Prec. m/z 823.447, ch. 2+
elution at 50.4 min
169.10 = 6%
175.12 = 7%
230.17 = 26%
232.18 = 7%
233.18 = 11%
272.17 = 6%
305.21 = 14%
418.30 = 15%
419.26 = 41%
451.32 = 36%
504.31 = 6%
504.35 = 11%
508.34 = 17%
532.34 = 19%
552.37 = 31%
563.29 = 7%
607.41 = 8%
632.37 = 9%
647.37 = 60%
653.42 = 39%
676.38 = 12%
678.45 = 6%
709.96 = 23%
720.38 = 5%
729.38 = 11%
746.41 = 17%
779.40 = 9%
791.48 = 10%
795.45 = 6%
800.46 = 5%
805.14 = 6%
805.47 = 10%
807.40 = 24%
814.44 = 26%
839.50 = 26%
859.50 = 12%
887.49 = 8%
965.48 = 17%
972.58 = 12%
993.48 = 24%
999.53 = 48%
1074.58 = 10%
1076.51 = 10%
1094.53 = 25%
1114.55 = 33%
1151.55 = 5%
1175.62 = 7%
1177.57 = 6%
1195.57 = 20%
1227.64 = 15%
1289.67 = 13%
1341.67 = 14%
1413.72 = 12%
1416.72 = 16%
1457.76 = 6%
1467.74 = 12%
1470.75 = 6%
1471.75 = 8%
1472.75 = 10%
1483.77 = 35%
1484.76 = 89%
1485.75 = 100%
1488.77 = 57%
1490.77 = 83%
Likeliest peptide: [+304.2071]-NIDC[+57.0215]WTTK[+304.2071], probability 0.99
Share of listed intensity explained: 42%
Bond coverage: 7 of 7
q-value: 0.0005
Protein match: Transmembrane protein 87B (Tmem87b, Q8BKU8)
Taxon: Mus musculus
Residues the ladder does not order: none
Interpreted peaks: cleaved tag = 305.21, b1 = 419.26, y1 = 451.32, a2 = 504.35, b2 = 532.34, y2 = 552.37, b3 = 647.37, y3 = 653.42, a4 = 779.40, b4 = 807.40, p-H2O 2+ = 814.44, y4 = 839.50, a5 = 965.48, b5 = 993.48, y5 = 999.53, b6-H2O = 1076.51, b6 = 1094.53, y6 = 1114.55, b7-H2O = 1177.57, b7 = 1195.57, y7 = 1227.64

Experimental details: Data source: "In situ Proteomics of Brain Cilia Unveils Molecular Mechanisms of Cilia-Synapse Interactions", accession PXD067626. Sample source (organism): Mus musculus. Sample details: extract: streptavidin-enriched biotinylated proteins; fraction: fraction 8. The proteins were cleaved with trypsin. Fragmented using HCD.